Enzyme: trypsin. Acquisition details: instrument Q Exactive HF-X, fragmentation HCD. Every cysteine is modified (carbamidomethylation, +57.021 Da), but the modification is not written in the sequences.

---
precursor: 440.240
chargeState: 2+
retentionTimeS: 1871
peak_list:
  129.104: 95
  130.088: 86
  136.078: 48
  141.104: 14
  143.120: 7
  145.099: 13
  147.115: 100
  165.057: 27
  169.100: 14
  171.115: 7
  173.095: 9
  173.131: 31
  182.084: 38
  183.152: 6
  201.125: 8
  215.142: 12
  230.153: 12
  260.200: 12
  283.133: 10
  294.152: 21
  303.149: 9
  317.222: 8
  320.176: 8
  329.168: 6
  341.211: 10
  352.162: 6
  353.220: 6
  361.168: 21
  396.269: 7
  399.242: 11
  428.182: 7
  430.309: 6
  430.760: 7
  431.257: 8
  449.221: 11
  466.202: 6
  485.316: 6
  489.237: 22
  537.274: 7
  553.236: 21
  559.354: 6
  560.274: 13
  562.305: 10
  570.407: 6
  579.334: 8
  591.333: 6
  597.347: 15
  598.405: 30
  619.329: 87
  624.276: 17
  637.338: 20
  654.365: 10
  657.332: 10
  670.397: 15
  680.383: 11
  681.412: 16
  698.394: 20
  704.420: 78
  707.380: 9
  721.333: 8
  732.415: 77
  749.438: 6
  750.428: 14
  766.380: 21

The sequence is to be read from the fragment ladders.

The neutral mass is 878.465 Da for the 2+ precursor at m/z 440.240.

The y ions, taken from the C-terminus, build up from water plus a proton (19.018):
y1 182.084: +163.066 = Y
y2 283.133: +101.049 = T
y? 637.338: +354.205 = a gap, left open
y? 766.380: +129.042 = E
Subtracting the last y ion from MH+: 113.09 = L/I

The b ladder begins at 1.007 (a proton) and is read from the N-terminus:
b? 399.242: +398.235 = a gap, left open
b? 597.347: +198.105 = possibly P + T (order not shown)
b? 698.394: +101.047 = T
Going from the last b ion to the whole peptide (MH+ minus water): 163.07 = Y

Across the two ladders, b 399.242 to the complement of y 637.338: 156.10 = R

From these steps alone: LER{198.105}TY. L = Leu or Ile.

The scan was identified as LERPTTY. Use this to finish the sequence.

198.105 Da is PT, whose residues add up to 198.100.
Its calculated mass is 878.450 Da, and the precursor gives 878.465.

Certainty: confident, 98%
Fragment matches: 619.329 is y5-H2O; 136.078 is imm(Y); 182.084 is y1; 766.380 is y6; 637.338 is y5; 698.394 is b6; 597.347 is b5; 670.397 is a6; 215.142 is a2; 399.242 is b3; 680.383 is b6-H2O; 283.133 is y2; 579.334 is b5-H2O